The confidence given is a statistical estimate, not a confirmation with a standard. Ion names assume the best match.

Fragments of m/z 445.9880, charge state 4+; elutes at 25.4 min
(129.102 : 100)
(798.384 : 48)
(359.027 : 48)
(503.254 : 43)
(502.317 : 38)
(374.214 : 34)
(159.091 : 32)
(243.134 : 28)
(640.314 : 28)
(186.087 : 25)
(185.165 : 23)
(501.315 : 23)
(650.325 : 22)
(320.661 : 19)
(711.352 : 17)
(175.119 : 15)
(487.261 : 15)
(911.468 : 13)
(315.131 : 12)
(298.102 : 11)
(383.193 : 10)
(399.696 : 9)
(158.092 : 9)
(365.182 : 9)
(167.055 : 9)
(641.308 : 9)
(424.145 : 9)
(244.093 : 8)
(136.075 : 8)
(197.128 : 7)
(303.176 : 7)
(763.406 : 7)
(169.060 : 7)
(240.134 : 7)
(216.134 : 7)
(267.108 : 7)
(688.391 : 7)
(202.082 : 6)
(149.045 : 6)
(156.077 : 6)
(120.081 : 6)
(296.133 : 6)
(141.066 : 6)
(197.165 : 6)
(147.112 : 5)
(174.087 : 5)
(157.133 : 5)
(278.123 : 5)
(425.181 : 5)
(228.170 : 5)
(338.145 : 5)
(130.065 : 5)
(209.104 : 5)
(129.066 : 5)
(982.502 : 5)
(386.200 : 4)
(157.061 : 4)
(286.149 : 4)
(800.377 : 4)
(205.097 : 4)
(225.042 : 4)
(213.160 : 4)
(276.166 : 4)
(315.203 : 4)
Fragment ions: 175.119 is y1 +R | 303.176 is y3 +AG | 374.214 is y4 +A | 503.254 is y5 +E | 640.314 is y6 +H | 320.661 is y6^2+ | 711.352 is y7 +A | 798.384 is y8 +S | 399.696 is y8^2+ | 911.468 is y9 +I | 982.502 is y10 +A | 213.160 is b2 +IV | 158.092 is y1-NH3 | 286.149 is y3-NH3 | 185.165 is a2 | 278.123 is SAH-H2O internal | 296.133 is SAH internal | 338.145 is AHE internal | 386.200 is KQE internal
Peptide call: IVKQENSAISAHEAAGR
P(correct): 0.99
PTMs: none
Formula: C74H125N25O26
Theoretical neutral mass: 1779.9228 Da
Error: +0.1 ppm
Matched intensity: 35%
Backbone bonds with an ion: 10 of 16
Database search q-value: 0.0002
Neutral mass: 1779.923 Da
Stretches of unproven order: I1-V2, K3-S7, A15-G16

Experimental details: Digestion enzyme: trypsin. MS instrument: Q Exactive HF.